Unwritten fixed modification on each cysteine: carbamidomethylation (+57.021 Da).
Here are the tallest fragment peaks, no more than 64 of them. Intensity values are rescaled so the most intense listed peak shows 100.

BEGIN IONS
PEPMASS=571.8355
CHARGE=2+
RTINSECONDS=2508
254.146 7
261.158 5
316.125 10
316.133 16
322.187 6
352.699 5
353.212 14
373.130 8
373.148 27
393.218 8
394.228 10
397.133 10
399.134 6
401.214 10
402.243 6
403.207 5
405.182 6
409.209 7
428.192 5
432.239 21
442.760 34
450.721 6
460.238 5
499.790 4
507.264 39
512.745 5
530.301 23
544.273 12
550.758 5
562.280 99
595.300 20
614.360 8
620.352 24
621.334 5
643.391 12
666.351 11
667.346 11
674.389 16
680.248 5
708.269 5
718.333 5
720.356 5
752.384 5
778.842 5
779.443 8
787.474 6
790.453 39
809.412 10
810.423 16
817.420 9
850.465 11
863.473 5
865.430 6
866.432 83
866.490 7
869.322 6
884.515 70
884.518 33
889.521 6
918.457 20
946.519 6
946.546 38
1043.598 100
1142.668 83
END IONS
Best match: VPGVFIQLGGR 0.99
Modified residues: none | Error: -3.8 ppm | Bond coverage: 7 of 10 | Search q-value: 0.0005 | Source protein: N-acyl-L-amino acid amidohydrolase (CCNA_02540, A0A0H3C9C6) | Position in protein: 380-390 | Species: Caulobacter vibrioides
Fragment ions: 254.146 -> b3+; 353.212 -> b4+; 401.214 -> PGVF internal; 402.243 -> y4+; 530.301 -> y5+; 643.391 -> y6+; 790.453 -> y7+; 889.521 -> y8+; 946.546 -> y9+; 1043.598 -> y10+; 1142.668 -> precursor+

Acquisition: The sample was prepared from Caulobacter vibrioides NA1000. Sample conditions: strain: NA1000; medium: PYE. Cleavage enzyme: trypsin. Which instrument? timsTOF Pro.